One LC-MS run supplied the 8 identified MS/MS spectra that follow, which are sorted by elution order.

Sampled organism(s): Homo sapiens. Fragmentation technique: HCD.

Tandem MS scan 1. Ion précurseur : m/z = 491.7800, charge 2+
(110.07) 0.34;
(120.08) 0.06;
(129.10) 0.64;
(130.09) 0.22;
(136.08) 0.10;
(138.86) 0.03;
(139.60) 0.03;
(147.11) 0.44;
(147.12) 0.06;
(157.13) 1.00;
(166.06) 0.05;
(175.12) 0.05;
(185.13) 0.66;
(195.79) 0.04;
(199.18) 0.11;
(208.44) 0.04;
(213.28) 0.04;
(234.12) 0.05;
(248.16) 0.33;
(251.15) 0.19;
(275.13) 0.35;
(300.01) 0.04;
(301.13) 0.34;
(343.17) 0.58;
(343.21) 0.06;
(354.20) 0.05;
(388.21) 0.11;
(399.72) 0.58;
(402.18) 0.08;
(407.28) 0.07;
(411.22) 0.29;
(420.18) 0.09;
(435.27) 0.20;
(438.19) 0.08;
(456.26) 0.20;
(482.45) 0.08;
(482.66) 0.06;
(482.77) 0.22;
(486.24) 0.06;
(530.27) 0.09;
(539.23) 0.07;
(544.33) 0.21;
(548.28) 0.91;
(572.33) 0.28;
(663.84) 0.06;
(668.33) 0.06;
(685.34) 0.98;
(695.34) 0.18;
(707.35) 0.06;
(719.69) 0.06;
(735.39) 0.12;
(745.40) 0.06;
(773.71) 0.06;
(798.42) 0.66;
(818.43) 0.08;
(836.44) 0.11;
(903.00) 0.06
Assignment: ALIHHYTK (probable, 90%)
Calculated monoisotopic mass: 981.5396 Da | Protein: 4-hydroxy-2-oxoglutarate aldolase, mitochondrial (HOGA1, Q86XE5) | Residues: 149-156
Peak labels:
imm. H 110.07
y(1)-H2O 129.10
y(1)-NH3 130.09
imm. Y 136.08
y(1) 147.11
a(2) 157.13
b(2) 185.13
y(2) 248.16
int IH 251.15
int HH 275.13
int HY 301.13
y(5)(2+) 343.17
int IHH 388.21
y(6)(2+) 399.72
int HYT 402.18
a(4) 407.28
y(3) 411.22
b(4) 435.27
int HHY 438.19
y(7)(2+) 456.26
parent-H2O(2+) 482.77
y(4)-H2O 530.27
int HHYT 539.23
a(5) 544.33
y(4) 548.28
b(5) 572.33
y(5) 685.34
b(6) 735.39
y(6) 798.42
b(7)-H2O 818.43
b(7) 836.44

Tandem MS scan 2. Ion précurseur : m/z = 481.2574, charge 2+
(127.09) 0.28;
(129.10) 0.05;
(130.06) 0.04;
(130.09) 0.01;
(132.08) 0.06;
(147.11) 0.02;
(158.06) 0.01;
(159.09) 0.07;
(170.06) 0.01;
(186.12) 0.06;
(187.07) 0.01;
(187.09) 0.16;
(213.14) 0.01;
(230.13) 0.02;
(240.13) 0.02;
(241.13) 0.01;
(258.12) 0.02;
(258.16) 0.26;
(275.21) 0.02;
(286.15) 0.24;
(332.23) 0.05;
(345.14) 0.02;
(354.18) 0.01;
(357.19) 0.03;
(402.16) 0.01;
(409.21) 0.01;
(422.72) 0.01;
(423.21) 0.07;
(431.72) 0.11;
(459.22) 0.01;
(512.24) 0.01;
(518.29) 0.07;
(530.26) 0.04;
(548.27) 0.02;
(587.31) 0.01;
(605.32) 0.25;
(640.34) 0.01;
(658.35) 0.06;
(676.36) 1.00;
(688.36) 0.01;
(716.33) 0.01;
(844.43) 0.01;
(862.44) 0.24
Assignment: VWASGEGKK (confident, 99%)
Calculated monoisotopic mass: 960.5029 Da | Protein: 4-hydroxy-2-oxoglutarate aldolase, mitochondrial (HOGA1, Q86XE5) | Residues: 24-32
Peak labels:
y(1)-H2O 129.10
y(1)-NH3 130.09
y(1) 147.11
imm. W 159.09
int GK 186.12
int GE 187.07
int WA-CO 230.13
int WA 258.12
a(2) 258.16
y(2) 275.21
b(2) 286.15
y(3) 332.23
int ASGE 345.14
b(3) 357.19
y(8)-H2O(2+) 422.72
y(8)-NH3(2+) 423.21
y(8)(2+) 431.72
y(5) 518.29
y(6)-H2O 587.31
y(6) 605.32
y(7)-H2O 658.35
y(7) 676.36
y(8)-H2O 844.43
y(8) 862.44

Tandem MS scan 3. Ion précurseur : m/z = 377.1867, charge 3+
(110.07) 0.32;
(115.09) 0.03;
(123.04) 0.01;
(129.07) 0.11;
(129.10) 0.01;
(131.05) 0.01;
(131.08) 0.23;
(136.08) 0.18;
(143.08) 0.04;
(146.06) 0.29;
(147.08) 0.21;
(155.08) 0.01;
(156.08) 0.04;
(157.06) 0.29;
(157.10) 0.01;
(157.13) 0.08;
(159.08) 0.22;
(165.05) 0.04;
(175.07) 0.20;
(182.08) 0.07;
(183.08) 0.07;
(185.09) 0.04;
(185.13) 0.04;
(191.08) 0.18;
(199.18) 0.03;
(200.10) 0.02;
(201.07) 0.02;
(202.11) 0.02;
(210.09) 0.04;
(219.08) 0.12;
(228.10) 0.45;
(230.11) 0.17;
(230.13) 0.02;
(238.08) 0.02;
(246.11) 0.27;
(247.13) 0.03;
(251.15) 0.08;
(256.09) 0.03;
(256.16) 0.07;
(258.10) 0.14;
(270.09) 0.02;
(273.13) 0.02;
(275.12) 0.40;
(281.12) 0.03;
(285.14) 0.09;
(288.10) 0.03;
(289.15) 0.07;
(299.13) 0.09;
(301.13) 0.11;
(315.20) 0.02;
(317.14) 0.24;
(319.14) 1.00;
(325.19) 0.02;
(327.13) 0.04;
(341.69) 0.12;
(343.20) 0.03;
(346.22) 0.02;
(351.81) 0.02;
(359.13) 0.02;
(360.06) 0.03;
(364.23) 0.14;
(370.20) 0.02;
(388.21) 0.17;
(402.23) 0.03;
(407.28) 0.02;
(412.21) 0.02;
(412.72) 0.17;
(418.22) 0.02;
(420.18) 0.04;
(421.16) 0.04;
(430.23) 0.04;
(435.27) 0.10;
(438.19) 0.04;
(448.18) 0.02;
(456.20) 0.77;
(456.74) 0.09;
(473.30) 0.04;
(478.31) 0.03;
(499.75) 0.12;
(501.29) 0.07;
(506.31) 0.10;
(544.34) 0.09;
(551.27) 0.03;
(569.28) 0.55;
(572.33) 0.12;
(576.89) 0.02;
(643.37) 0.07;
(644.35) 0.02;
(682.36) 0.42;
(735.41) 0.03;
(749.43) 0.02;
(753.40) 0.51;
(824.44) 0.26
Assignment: MSSAALIHHY (confident, 99%)
Calculated monoisotopic mass: 1128.5386 Da | Protein: 4-hydroxy-2-oxoglutarate aldolase, mitochondrial (HOGA1, Q86XE5) | Residues: 145-154
Peak labels:
imm. H 110.07
int AA-CO 115.09
int SA-CO 131.08
imm. Y 136.08
int AA 143.08
int SS-CO 147.08
int SS-H2O 157.06
int AL-CO 157.13
int SA 159.08
int SS 175.07
y(1) 182.08
int AL 185.13
a(2) 191.08
b(2)-H2O 201.07
b(2) 219.08
int SSA-H2O 228.10
int SAA 230.11
int SSA 246.11
int HH-CO 247.13
int IH 251.15
int AAL 256.16
int HH 275.12
y(4)(2+) 285.14
b(3)-H2O 288.10
y(2)-H2O 301.13
int SSAA 317.14
y(2) 319.14
y(5)(2+) 341.69
int SAAL 343.20
b(4)-H2O 359.13
int LIH 364.23
int IHH 388.21
y(7)(2+) 412.72
int ALIH 435.27
y(3)-H2O 438.19
y(3) 456.20
y(9)(2+) 499.75
int LIHH 501.29
y(4)-H2O 551.27
y(4) 569.28
y(5) 682.36
y(6) 753.40
y(7) 824.44

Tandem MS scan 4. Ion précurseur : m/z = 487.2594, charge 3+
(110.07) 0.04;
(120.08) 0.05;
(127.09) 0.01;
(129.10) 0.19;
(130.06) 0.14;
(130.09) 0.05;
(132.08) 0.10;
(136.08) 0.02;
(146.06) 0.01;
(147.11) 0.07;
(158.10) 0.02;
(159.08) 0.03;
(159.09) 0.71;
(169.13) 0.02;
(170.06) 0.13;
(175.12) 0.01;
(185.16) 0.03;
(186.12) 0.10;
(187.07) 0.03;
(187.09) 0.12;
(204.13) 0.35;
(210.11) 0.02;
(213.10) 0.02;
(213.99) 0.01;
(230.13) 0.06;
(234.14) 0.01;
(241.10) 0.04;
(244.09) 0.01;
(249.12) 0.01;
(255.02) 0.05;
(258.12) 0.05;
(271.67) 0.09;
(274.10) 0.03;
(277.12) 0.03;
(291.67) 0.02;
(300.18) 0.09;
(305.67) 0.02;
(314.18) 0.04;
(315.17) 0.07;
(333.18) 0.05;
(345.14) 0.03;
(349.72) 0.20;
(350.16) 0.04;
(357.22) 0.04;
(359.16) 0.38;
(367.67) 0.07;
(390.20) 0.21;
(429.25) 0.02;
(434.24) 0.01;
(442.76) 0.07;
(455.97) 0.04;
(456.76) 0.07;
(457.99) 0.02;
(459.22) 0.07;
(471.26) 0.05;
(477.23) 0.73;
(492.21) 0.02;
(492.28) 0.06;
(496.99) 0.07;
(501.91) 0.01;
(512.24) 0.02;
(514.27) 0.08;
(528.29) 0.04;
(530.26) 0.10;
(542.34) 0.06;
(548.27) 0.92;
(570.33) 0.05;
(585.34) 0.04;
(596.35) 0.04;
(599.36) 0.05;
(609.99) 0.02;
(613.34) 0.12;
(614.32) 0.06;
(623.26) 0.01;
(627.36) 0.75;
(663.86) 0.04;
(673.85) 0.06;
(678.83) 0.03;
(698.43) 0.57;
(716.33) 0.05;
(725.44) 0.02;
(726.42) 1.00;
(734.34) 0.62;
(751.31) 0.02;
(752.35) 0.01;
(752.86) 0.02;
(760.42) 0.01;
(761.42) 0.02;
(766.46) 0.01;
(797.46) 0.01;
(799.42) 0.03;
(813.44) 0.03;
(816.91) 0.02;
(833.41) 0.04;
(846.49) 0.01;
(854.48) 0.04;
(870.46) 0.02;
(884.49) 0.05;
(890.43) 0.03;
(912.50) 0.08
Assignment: LSRNVGVWASGEGK (confident, 99%)
Calculated monoisotopic mass: 1458.7579 Da | Protein: 4-hydroxy-2-oxoglutarate aldolase, mitochondrial (HOGA1, Q86XE5) | Residues: 18-31
Peak labels:
y(1)-H2O 129.10
y(1)-NH3 130.09
y(1) 147.11
imm. W 159.09
y(2)-H2O 186.12
int GE 187.07
y(4)-NH3(2+) 187.09
y(2) 204.13
int WA-CO 230.13
int GEG 244.09
int WA 258.12
int SGE 274.10
b(6)-NH3(2+) 305.67
b(6)(2+) 314.18
y(3)-H2O 315.17
y(3) 333.18
int ASGE 345.14
b(3) 357.22
y(7)-NH3(2+) 359.16
y(7)(2+) 367.67
y(4) 390.20
b(8)(2+) 456.76
y(5)-H2O 459.22
b(4) 471.26
y(5) 477.23
b(9)(2+) 492.28
y(6)-H2O 530.26
a(5) 542.34
y(6) 548.27
b(5) 570.33
a(6) 599.36
b(6) 627.36
y(13)(2+) 673.85
a(7) 698.43
y(7)-H2O 716.33
b(7) 726.42
y(7) 734.34
y(8) 833.41
y(9) 890.43
b(8) 912.50

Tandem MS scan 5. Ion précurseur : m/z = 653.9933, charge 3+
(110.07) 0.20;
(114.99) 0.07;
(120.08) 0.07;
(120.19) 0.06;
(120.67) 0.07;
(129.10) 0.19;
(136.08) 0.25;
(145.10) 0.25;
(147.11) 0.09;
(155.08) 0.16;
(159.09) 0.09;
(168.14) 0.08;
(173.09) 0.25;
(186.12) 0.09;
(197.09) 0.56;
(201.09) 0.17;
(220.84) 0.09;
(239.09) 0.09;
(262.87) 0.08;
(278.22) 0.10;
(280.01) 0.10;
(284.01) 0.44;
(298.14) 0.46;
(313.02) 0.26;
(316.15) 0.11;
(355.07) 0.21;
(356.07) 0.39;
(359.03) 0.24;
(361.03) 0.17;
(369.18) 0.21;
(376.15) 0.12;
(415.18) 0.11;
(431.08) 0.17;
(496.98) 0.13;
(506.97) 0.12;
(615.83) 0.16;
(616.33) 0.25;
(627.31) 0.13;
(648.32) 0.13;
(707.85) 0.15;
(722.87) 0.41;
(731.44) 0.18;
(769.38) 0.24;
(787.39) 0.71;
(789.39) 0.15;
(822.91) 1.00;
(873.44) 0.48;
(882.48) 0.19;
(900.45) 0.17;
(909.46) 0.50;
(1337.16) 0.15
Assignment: [Acetyl]-TATAEVDYGKLEENLHK (confident, 99%)
Calculated monoisotopic mass: 1958.9585 Da | Protein: 4-hydroxy-2-oxoglutarate aldolase, mitochondrial (HOGA1, Q86XE5) | Residues: 47-63
Peak labels:
imm. H 110.07
y(1)-H2O 129.10
imm. Y 136.08
int AT-CO 145.10
y(1) 147.11
int AT-H2O 155.08
int AT 173.09
int GK 186.12
b(2)-H2O 197.09
int AE 201.09
b(3)-H2O 298.14
b(3) 316.15
b(4)-H2O 369.18
int AEVD 415.18
y(10)(2+) 615.83
y(12)(2+) 722.87
y(6) 769.38
y(13)(2+) 787.39
y(14)(2+) 822.91
y(15)(2+) 873.44

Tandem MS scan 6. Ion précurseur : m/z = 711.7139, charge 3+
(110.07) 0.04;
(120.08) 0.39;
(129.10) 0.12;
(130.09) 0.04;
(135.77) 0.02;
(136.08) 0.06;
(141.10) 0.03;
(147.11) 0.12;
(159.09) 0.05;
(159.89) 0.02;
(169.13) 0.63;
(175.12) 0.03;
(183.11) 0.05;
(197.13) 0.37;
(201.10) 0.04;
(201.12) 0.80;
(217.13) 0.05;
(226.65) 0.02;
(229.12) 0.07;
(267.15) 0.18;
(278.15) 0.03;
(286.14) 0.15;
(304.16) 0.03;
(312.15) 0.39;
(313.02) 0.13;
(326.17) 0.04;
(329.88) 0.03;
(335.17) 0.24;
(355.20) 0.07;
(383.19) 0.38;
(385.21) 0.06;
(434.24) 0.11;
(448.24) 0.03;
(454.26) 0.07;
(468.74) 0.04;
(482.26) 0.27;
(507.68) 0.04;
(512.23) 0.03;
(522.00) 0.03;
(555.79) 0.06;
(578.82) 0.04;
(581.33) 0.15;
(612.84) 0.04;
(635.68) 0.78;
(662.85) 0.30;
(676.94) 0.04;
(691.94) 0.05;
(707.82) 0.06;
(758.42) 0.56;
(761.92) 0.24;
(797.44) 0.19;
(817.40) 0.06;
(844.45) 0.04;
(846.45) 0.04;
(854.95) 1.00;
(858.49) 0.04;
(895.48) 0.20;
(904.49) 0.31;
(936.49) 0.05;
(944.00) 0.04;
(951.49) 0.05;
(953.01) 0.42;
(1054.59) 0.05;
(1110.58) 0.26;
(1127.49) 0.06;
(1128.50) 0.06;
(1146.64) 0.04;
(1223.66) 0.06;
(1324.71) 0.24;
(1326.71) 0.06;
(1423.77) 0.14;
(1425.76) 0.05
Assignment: DLPVDAVVTLSQHPNIVGMK (confident, 99%)
Calculated monoisotopic mass: 2132.1300 Da | Protein: 4-hydroxy-2-oxoglutarate aldolase, mitochondrial (HOGA1, Q86XE5) | Residues: 177-196
Peak labels:
imm. H 110.07
y(1)-H2O 129.10
y(1)-NH3 130.09
y(1) 147.11
int PV-CO 169.13
int PV 197.13
a(2) 201.12
b(2) 229.12
y(2) 278.15
int VDA 286.14
int PVD 312.15
b(3) 326.17
y(3) 335.17
int PVDA 383.19
int VDAV 385.21
y(4) 434.24
y(8)(2+) 448.24
int PVDAV 482.26
y(10)(2+) 555.79
int PVDAVV 581.33
y(18)(3+) 635.68
y(12)(2+) 662.85
y(7) 758.42
y(14)(2+) 761.92
y(15)(2+) 797.44
y(16)-NH3(2+) 846.45
y(16)(2+) 854.95
y(8) 895.48
y(17)(2+) 904.49
y(18)-H2O(2+) 944.00
y(18)(2+) 953.01
y(10) 1110.58
y(11) 1223.66
y(12) 1324.71
y(13) 1423.77

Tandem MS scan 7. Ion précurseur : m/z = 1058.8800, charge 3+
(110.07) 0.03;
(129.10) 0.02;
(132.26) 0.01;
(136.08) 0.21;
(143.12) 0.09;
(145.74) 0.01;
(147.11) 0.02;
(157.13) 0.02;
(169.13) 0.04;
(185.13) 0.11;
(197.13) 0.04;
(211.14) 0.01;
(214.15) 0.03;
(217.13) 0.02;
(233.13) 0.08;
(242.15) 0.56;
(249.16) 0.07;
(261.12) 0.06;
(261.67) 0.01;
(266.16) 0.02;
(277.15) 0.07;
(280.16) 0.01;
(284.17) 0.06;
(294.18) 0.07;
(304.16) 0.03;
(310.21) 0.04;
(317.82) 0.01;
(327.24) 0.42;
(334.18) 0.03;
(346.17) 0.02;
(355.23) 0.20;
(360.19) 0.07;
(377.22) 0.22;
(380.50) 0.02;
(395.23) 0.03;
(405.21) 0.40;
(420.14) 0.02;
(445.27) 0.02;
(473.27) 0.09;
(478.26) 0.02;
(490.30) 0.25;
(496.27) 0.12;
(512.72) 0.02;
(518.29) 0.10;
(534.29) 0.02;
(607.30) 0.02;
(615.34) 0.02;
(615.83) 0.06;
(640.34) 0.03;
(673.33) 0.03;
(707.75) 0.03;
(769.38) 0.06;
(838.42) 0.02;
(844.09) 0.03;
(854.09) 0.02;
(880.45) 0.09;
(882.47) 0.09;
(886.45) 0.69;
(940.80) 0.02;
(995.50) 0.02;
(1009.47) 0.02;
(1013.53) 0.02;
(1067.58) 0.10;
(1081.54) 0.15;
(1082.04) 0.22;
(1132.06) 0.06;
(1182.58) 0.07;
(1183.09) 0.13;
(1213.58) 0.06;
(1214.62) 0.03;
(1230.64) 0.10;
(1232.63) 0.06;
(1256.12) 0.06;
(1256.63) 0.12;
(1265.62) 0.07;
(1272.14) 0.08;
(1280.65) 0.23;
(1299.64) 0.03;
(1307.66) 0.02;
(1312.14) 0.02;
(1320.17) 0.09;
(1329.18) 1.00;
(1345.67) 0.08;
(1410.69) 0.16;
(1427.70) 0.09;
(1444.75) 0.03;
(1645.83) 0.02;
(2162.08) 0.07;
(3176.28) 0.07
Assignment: IAGIYPPVTTPFTATAEVDYGKLEENLHK (confident, 99%)
Calculated monoisotopic mass: 3173.6285 Da | Protein: 4-hydroxy-2-oxoglutarate aldolase, mitochondrial (HOGA1, Q86XE5) | Residues: 35-63
Peak labels:
imm. H 110.07
y(1)-H2O 129.10
imm. Y 136.08
y(1) 147.11
a(2) 157.13
int PV-CO 169.13
b(2) 185.13
int PV 197.13
a(3) 214.15
int YP-CO 233.13
b(3) 242.15
int IY-CO 249.16
int YP 261.12
y(2)-H2O 266.16
int IY 277.15
y(2) 284.17
int PPV 294.18
a(4) 327.24
int GIY 334.18
int TPF 346.17
b(4) 355.23
int PPVT 395.23
int AGIY 405.21
a(5) 490.30
int PPVTT 496.27
b(5) 518.29
y(9)(2+) 534.29
y(10)-NH3(2+) 607.30
b(6) 615.34
y(10)(2+) 615.83
y(5) 640.34
y(11)(2+) 673.33
y(6) 769.38
y(7) 882.47
y(9) 1067.58
y(19)(2+) 1081.54
y(19)(2+) isotope 1082.04
y(20)(2+) 1132.06
y(21)(2+) 1182.58
y(21)(2+) isotope 1183.09
y(10) 1230.64
y(23)-NH3(2+) 1272.14
y(23)(2+) 1280.65
y(24)-H2O(2+) 1320.17
y(24)(2+) 1329.18
y(11) 1345.67
y(25)(2+) 1410.69
y(12)-NH3 1427.70
y(12) 1444.75
y(19) 2162.08

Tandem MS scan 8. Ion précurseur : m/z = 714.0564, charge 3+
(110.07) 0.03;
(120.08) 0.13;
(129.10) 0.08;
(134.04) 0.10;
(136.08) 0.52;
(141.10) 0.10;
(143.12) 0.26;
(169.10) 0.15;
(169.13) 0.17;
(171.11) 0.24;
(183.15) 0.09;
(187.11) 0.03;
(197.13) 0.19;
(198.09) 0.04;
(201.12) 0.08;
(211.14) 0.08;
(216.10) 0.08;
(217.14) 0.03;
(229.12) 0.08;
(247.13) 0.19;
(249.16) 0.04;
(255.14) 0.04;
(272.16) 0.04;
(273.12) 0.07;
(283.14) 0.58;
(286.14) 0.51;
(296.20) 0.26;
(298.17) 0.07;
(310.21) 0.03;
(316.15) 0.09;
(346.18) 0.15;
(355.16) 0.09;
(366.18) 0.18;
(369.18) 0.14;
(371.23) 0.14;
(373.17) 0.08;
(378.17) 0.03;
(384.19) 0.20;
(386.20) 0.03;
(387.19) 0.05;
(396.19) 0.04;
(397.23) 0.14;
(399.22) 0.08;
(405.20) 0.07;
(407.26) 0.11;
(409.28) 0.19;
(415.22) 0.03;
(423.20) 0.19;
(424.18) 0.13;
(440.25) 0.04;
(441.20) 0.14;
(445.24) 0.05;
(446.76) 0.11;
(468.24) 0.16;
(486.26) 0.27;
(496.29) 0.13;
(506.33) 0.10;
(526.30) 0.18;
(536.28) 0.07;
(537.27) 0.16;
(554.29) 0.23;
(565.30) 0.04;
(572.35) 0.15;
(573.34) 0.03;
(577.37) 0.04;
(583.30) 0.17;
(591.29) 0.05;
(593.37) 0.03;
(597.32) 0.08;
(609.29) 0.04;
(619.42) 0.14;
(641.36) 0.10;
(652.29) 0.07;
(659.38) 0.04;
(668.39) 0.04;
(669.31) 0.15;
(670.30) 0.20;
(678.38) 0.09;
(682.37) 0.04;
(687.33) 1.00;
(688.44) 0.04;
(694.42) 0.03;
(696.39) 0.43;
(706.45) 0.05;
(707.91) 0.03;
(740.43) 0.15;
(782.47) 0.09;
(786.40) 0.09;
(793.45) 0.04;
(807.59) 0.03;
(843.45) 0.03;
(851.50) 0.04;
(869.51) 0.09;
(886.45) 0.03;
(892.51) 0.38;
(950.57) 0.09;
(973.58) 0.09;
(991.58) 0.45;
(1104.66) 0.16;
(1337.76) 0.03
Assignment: VADLSPIPVVLYSVPANTGLD (confident, 99%)
Calculated monoisotopic mass: 2139.1463 Da | Protein: 4-hydroxy-2-oxoglutarate aldolase, mitochondrial (HOGA1, Q86XE5) | Residues: 157-177
Peak labels:
y(1) 134.04
imm. Y 136.08
int PA-CO 141.10
a(2) 143.12
int PA 169.10
int PV-CO 169.13
b(2) 171.11
int PI-CO 183.15
int SV 187.11
int PV 197.13
int NT-H2O 198.09
int LS 201.12
int PI 211.14
int NT 216.10
y(2)-H2O 229.12
y(2) 247.13
int TGL 272.16
int NTG 273.12
int PAN 283.14
b(3) 286.14
int PVV 296.20
int LSP 298.17
int IPV 310.21
int DLS 316.15
a(4) 371.23
int PANT 384.19
int NTGL 386.20
y(4)-H2O 387.19
b(4) 399.22
y(4) 405.20
int PIPV 407.26
int IPVV 409.28
b(5)-H2O 468.24
b(5) 486.26
int PIPVV 506.33
int PANTGL 554.29
b(6)-H2O 565.30
int PVVLY 572.35
b(6) 583.30
int PIPVVL 619.42
int PVVLYS 659.38
a(7) 668.39
y(7)-NH3 670.30
b(7)-H2O 678.38
y(7) 687.33
b(7) 696.39
y(8) 786.40
b(8) 793.45
b(9) 892.51
b(10)-H2O 973.58
b(10) 991.58
b(11) 1104.66